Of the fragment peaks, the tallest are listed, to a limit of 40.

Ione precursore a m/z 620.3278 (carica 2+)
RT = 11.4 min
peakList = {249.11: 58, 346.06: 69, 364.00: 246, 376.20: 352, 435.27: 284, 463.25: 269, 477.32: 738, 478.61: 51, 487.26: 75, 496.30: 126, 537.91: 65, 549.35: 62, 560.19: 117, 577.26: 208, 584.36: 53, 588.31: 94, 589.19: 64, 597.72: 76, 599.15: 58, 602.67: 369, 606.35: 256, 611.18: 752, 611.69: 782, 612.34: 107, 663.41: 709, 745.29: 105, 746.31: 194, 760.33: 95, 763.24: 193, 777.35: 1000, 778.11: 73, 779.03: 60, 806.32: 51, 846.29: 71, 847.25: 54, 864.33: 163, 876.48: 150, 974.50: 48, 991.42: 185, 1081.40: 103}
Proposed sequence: FTDVNGETK[TMT6plex]
P(correct): 0.99
Formula: C51[13C]4H87N12[15N]O19
Calculated mass: 1238.6346 Da
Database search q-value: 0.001
Assignments:
* 777.35 = y_5
* 611.69 = parent-H2O²⁺
* 477.32 = y_2
* 663.41 = y_4
* 376.20 = y_1
* 463.25 = b_4
* 606.35 = y_3
* 364.00 = b_3
* 577.26 = b_5
* 746.31 = b_7-NH3
* 763.24 = b_7
* 991.42 = y_7
* 864.33 = b_8
* 876.48 = y_6
* 496.30 = y_7²⁺
* 560.19 = b_5-NH3
* 745.29 = b_7-H2O
* 760.33 = y_5-NH3
* 588.31 = y_3-H2O
* 487.26 = y_7-H2O²⁺
* 846.29 = b_8-H2O
* 346.06 = b_3-H2O
* 537.91 = y_8-H2O²⁺
* 249.11 = b_2
* 974.50 = y_7-NH3

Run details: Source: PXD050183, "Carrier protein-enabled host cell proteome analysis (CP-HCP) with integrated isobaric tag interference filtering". Taxonomy: Escherichia coli. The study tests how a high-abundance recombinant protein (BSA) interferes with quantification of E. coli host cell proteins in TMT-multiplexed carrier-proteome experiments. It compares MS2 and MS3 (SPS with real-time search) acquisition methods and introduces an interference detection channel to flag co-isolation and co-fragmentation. Recorded for this sample: strain: DH5-alpha; material: cell lysate digest; medium: LB broth. The digestion used trypsin. Tandem mass spectra were obtained on Orbitrap Fusion by means of CID fragmentation. Low-resolution MS/MS; allow 0.5 m/z on fragment masses.